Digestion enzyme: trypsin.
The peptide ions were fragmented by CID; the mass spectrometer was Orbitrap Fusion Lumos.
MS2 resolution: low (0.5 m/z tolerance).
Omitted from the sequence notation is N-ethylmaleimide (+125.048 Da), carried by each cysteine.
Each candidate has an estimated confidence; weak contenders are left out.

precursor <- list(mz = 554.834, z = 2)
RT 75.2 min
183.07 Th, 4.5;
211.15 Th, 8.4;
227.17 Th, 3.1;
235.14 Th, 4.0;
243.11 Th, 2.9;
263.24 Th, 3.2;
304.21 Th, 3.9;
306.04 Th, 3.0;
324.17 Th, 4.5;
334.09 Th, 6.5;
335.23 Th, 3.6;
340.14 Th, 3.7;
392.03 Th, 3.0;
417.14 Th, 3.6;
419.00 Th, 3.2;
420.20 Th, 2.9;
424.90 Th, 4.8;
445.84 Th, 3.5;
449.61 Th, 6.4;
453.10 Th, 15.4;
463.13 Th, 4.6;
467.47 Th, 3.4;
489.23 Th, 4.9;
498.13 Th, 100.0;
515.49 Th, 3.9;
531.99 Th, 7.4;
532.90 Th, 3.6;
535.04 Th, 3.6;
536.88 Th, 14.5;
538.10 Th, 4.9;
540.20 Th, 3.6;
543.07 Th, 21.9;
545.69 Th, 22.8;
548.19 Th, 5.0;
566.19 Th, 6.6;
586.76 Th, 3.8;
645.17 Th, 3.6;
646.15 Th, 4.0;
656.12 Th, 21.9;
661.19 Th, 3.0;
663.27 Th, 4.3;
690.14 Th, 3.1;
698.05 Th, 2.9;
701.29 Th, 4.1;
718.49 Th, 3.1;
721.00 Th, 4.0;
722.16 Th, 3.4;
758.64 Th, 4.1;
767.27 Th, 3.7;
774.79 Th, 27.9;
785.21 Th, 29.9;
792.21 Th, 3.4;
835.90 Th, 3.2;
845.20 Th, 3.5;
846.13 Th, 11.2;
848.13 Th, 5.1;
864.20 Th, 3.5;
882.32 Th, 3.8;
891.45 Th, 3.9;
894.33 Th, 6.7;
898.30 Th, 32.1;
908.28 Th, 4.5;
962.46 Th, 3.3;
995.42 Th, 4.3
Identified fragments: {"y5": 543.07, "y6": 656.12, "y7": 785.21, "y8": 898.30, "y9": 995.42, "y9 2+": 498.13, "b2": 211.15, "b3": 324.17, "b4": 453.10, "b5": 566.19, "b6": 663.27, "b7": 792.21, "b8": 891.45, "b9": 962.46, "y7-H2O": 767.27, "b3-H2O": 306.04, "b5-H2O": 548.19, "b6-H2O": 645.17, "a2": 183.07, "parent-H2O 2+": 545.69}
Top hit: LPLELPEVAK (0.99)
Modified residues: none
Molecular formula: C52H89N11O15
Bond coverage: 9 of 9
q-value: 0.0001
Precursor neutral mass: 1107.653 Da